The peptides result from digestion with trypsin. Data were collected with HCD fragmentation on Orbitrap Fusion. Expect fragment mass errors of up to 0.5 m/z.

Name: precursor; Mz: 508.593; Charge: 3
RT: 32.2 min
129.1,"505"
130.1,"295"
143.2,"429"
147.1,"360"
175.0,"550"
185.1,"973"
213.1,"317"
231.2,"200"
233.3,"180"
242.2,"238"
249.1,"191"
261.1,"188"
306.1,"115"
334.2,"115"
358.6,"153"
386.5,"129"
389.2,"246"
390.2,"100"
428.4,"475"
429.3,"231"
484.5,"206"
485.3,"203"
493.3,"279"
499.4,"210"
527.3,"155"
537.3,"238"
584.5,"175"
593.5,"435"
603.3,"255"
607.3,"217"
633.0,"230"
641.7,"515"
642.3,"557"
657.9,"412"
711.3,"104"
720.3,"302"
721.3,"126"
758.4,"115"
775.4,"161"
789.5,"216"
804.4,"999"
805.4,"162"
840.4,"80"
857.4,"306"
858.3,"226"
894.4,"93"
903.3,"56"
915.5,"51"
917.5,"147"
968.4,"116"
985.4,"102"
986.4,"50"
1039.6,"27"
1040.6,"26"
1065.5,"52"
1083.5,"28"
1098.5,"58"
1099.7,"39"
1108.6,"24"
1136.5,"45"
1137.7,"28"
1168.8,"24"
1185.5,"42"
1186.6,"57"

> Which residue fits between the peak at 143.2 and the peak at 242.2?
The distance between the peaks is 99.0, which fits the residue mass of valine (V), 99.1.

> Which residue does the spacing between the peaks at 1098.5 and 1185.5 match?
The observed gap, 87.0, agrees with the residue mass of serine (S), 87.0.

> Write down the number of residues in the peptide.
Its length is 15 residues.

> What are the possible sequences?
AAVPSIQHCLDNGAK
Confidence: 98%

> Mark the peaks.
804.4,b8
642.3,y12++
129.1,y1-H2O
428.4,y12+++
593.5,y11++
143.2,b2
147.1,y1
857.4,y8
720.3,y7
493.3,y9++
389.2,y4
242.2,b3
633.0,y12-H2O++
584.5,y11-H2O++
805.4,b8 isotope
721.3,y7 isotope
968.4,y9-NH3
334.2,b7++
985.4,y9
840.4,y8-NH3
1098.5,y10
986.4,y9 isotope
1185.5,y11
1099.7,y10 isotope

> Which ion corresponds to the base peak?
The ion b8 gives the peak at m/z 804.4; it corresponds to the first 8 residues (AAVPSIQH), charge 1+.

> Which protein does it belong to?
Phosphoglycerate kinase (pgk1.L, Q6DD48), residues 42 to 56.

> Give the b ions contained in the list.
b2, b3, b7 and b8.